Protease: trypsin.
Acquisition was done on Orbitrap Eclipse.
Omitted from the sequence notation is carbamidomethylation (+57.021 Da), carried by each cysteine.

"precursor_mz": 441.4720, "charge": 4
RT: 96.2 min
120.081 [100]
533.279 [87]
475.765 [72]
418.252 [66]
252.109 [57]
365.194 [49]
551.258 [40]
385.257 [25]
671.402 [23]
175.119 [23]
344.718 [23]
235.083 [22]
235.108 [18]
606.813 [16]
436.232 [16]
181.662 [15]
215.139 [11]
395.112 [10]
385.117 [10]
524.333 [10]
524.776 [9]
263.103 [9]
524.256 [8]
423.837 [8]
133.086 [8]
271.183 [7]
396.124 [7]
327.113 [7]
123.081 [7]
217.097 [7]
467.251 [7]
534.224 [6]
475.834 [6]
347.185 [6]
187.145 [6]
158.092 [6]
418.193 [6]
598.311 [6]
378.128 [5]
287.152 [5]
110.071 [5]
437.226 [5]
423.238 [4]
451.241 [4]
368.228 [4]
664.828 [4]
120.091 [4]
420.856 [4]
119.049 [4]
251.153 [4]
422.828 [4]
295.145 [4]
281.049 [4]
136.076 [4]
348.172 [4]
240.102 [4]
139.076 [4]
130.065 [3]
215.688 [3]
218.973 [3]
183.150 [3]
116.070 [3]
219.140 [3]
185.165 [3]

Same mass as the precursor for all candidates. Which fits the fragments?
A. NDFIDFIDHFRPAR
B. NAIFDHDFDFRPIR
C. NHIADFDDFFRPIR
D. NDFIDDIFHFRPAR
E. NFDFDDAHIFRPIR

C. For the b and y ions, the match counts are 1 for A, 6 for B, 12 for C, 1 for D and 4 for E.

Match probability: 99%
Fragment annotation: y1 = 175.119, y3 = 385.257, y4^2 = 271.183, y5^2 = 344.718, y6^2 = 418.252, y7^2 = 475.765, y8^2 = 533.279, y9^2 = 606.813, b2 = 252.109, b3 = 365.194, b4 = 436.232, b5 = 551.258, y1-NH3 = 158.092, y3-NH3 = 368.228, y4-NH3 = 524.333, y5-NH3 = 671.402, y7-NH3^2 = 467.251, b2-NH3 = 235.083, b3-H2O = 347.185, internal-DF-CO = 235.108, internal-DF = 263.103, internal-FF = 295.145, internal-DFD = 378.128, imm H = 110.071, imm F = 120.081